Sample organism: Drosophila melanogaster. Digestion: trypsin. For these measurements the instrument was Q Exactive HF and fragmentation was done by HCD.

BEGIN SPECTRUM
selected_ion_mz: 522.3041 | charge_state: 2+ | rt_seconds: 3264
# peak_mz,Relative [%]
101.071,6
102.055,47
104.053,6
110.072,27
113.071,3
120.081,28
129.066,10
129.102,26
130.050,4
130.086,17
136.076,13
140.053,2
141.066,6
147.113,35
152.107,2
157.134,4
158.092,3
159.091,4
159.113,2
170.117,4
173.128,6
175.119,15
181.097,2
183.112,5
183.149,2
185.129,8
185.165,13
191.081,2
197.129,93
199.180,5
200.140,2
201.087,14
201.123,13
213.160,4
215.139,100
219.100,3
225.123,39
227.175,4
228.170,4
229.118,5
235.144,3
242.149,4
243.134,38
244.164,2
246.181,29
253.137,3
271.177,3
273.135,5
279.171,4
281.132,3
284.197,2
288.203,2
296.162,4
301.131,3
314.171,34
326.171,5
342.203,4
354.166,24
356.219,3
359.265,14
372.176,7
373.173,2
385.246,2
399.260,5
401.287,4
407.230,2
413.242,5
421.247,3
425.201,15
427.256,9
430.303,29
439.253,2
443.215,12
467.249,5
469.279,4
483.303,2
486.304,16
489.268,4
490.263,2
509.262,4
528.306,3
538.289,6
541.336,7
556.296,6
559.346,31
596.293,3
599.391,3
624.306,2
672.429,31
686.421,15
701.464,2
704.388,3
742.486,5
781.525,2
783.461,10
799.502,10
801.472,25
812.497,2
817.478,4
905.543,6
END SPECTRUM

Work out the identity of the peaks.
215.139 = a2; 102.055 = a1; 225.123 = b2-H2O; 243.134 = b2; 147.113 = y1; 314.171 = int. LEA; 672.429 = y6; 559.346 = y5; 246.181 = y2; 430.303 = y4; 129.102 = y1-H2O; 801.472 = y7; 354.166 = b3-H2O; 130.086 = y1-NH3; 359.265 = y3; 201.087 = int. EA; 185.165 = int. LV-CO; 443.215 = int. ELEA; 783.461 = y7-H2O; 427.256 = int. LEAL; 185.129 = int. AL; 541.336 = y5-H2O; 372.176 = b3; 413.242 = int. EALV; 467.249 = b4-H2O; 228.170 = y2-H2O; 157.134 = int. AL-CO; 213.160 = int. LV; 296.162 = int. LEA-H2O; 596.293 = b5-H2O; 284.197 = int. ALV

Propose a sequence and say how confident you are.
ELELEALVK
Confidence: 99%
Likely interfering peptide: EIISLPTLR (2+), giving 175.119 = y1; 288.203 = y2; 356.219 = b3; 486.304 = y4; 599.391 = y5; 686.421 = y6; 799.502 = y7